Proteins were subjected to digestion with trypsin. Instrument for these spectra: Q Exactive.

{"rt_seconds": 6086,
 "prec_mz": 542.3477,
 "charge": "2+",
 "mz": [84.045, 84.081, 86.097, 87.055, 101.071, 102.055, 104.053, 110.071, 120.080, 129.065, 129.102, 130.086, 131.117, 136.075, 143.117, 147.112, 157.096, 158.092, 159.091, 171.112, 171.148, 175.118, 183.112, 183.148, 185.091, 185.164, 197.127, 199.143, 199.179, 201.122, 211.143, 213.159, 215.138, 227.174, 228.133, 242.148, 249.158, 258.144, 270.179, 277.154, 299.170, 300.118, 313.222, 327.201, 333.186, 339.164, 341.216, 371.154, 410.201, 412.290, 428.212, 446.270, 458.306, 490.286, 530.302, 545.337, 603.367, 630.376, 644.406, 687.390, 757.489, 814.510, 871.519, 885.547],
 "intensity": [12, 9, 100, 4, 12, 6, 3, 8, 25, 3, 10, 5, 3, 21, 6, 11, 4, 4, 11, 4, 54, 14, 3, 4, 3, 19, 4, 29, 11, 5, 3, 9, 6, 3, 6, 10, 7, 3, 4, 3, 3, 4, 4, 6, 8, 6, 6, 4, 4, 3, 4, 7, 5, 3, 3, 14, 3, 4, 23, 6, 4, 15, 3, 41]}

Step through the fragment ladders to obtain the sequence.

The precursor is at m/z 542.3477, its charge is 2+, and its neutral mass is 1082.681 Da.

Series: y; read from: C-terminus; start: water plus a proton (19.018):
y1 175.118: +156.100 = R
y? 458.306: +283.188 = a gap of unknown composition
y? 545.337: +87.031 = S
y? 644.406: +99.069 = V
y? 757.489: +113.083 = L/I
y? 814.510: +57.021 = G
y? 885.547: +71.037 = A
Step from the last y ion to MH+: 198.14 = perhaps V + V

b-ion series, N-terminus onward, starting at 1.007 (a proton):
b2 199.143: +198.136 = perhaps V + V
b3 270.179: +71.036 = A
b4 327.201: +57.022 = G

Partial sequence: <gap 198.136>AGLVS<gap 283.188>R. Any L could be I.

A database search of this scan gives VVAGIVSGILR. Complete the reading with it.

VV accounts for the 198.136 gap (calc. 198.137).
GIL accounts for the 283.188 gap (calc. 283.190).
The whole peptide comes to 1082.681 Da, against 1082.681 measured.

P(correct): 0.99
Fragment ions:
y1 175.12
y4 458.31
y5 545.34
y6 644.41
y7 757.49
y8 814.51
y9 885.55
b2 199.14
b3 270.18
b4 327.20
y1-NH3 158.09
a2 171.15
AG-CO internal 101.07
AG internal 129.07
VA-CO internal 143.12
VA internal 171.11
IV-CO internal 185.16
IL-CO internal 199.18
IV internal 213.16
IL internal 227.17
VAG internal 228.13
AGI internal 242.15
SGI internal 258.14
VAGI internal 341.22
imm(L/I) 86.10